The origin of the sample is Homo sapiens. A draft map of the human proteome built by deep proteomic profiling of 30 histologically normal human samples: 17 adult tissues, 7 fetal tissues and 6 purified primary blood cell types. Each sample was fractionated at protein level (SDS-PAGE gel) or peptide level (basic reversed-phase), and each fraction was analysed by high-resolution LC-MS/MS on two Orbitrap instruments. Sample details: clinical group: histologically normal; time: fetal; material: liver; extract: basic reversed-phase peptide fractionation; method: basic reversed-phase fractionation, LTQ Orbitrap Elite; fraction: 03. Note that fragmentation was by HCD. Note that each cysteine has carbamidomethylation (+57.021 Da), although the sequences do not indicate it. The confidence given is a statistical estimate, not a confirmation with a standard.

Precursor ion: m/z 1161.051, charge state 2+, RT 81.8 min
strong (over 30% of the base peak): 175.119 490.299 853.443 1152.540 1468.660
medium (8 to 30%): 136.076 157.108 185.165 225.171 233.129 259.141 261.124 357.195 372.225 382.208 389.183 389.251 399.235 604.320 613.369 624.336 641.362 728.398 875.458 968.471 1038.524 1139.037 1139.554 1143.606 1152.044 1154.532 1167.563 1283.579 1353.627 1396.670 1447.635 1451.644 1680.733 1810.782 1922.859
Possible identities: {"RIEIESFYEGEDFSETLTR": 0.99}
PTMs: none
Chemical formula: C102H153N25O37
Calculated mass: 2320.0859 Da
Share of listed intensity explained: 78%
Cleavages seen: 11 of 18
From protein: Endoplasmic reticulum chaperone BiP (HSPA5, P11021)
Residues: 306-324
Measured neutral mass: 2320.087 Da
Residues the ladder does not order: R1-E3, I4-E5, G10-E11, F13-E15, L17-T18
Marked peaks:
* 136.076 = Y immonium
* 157.108 = y1-18
* 175.119 = y1
* 259.141 = y2-17
* 372.225 = y3-17
* 382.208 = b3-17
* 389.251 = y3
* 399.235 = b3
* 490.299 = y4
* 613.369 = a5
* 624.336 = b5-17
* 641.362 = b5
* 728.398 = b6
* 853.443 = y7
* 875.458 = b7
* 968.471 = y8
* 1038.524 = b8
* 1152.044 = parent-18^2
* 1152.540 = parent-17^2
* 1154.532 = y10
* 1167.563 = b9
* 1283.579 = y11
* 1353.627 = b11
* 1451.644 = b12-17
* 1468.660 = b12
* 1680.733 = y14
* 1922.859 = y16